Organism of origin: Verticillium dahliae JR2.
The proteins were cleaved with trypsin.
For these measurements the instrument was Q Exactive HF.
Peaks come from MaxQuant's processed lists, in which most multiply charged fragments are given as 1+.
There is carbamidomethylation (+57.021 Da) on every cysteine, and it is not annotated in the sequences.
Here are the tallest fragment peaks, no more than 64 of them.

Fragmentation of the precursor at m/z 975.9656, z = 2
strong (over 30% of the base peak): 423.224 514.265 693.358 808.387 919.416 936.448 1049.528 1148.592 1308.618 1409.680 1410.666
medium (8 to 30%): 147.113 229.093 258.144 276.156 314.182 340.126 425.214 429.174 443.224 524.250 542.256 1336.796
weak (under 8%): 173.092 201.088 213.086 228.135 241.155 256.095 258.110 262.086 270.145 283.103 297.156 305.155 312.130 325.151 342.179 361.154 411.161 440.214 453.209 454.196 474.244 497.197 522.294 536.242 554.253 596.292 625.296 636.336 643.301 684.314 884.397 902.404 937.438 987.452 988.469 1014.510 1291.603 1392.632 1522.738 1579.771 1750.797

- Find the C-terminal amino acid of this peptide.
  Lysine (K)

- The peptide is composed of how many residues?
  Number of residues: 19.

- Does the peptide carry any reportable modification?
  No modification to report.

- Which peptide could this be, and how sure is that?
  AEGGGGITCVLQDGNVFEK
Probability correct: 99%
Alternative assignments: none in contention

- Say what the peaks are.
  m/z 147.113: y1
m/z 173.092: a2
m/z 201.088: b2
m/z 228.135: internal GGI
m/z 229.093: internal GGGG
m/z 258.110: b3
m/z 258.144: y2-H2O
m/z 262.086: internal TC
m/z 276.156: y2
m/z 361.154: internal TCV
m/z 411.161: b6-H2O
m/z 423.224: y3
m/z 429.174: b6
m/z 514.265: a7
m/z 522.294: y4
m/z 524.250: b7-H2O
m/z 542.256: b7
m/z 625.296: b8-H2O
m/z 636.336: y5
m/z 643.301: b8
m/z 693.358: y6
m/z 808.387: y7
m/z 884.397: b10-H2O
m/z 902.404: b10
m/z 919.416: y8-NH3
m/z 936.448: y8
m/z 1049.528: y9
m/z 1148.592: y10
m/z 1291.603: y11-NH3
m/z 1308.618: y11
m/z 1392.632: y12-NH3
m/z 1409.680: y12
m/z 1522.738: y13
m/z 1579.771: y14

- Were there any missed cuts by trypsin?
  No site was missed.

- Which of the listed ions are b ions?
  b2, b3, b6, b7, b8 and b10.